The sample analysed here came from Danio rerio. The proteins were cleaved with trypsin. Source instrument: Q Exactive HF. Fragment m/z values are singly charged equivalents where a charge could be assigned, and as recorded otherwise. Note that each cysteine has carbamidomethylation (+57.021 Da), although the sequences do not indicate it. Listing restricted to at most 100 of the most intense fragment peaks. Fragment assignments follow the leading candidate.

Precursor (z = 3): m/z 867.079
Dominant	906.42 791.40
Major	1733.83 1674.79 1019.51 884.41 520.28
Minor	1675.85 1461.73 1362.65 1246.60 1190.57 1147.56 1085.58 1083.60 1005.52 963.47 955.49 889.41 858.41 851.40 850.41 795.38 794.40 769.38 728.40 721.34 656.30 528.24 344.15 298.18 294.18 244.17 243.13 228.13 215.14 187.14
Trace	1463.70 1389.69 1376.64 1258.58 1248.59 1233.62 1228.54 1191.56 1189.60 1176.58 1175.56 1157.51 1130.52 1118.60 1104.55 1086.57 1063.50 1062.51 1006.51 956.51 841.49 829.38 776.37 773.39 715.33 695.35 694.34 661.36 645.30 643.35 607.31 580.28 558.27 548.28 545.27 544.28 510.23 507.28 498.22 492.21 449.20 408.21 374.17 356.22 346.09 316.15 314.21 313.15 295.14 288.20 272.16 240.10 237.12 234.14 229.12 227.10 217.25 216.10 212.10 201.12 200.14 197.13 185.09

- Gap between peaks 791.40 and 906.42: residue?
  The step is 115.02; aspartate (D) has residue mass 115.03 and matches it.

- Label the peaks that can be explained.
  y(2)+ +FK 294.18
y(4)+ +PE 520.28
y(5)+ +S 607.31
y(6)+ +S 694.34
y(7)+ +P 791.40
y(8)+ +D 906.42
y(9)+ +I 1019.51
y(10)+ +Q 1147.56
y(12)+ +SQ 1362.65
y(13)+ +T 1463.70
y(16)+ +PGG 1674.79
b(2)+ +IT 215.14
b(7)+ 794.40
y(7)-H2O+ 773.39
y(8)-NH3+ 889.41
y(11)-NH3+ 1258.58
y(16)-NH3++ 829.38
b(2)-H2O+ 197.13
b(3)-H2O+ 298.18
b(6)-H2O+ 661.36
a(2)+ 187.14
int. PS 185.09
int. TV 201.12
int. PGG 212.10
int. SQ 216.10
int. PE 227.10
int. ID 229.12
int. PGGT 313.15
int. TVD 316.15
int. GTSQ 374.17
int. PSSPE 498.22
int. PGGTSQ 528.24

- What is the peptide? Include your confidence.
  ITTYTVDMPGGTSQQIDPSSPEFK (0.99)

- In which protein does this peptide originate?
  AHNAK nucleoprotein (ahnak, F1QZ50), residues 173 to 196.

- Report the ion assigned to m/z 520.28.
  Ion: y(4)+. m/z: 520.28. Corresponds to the last 4 residues (PEFK), charge 1+.

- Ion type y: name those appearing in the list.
  y2, y4, y5, y6, y7, y8, y9, y10, y12, y13 and y16.

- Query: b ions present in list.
  b2 and b7.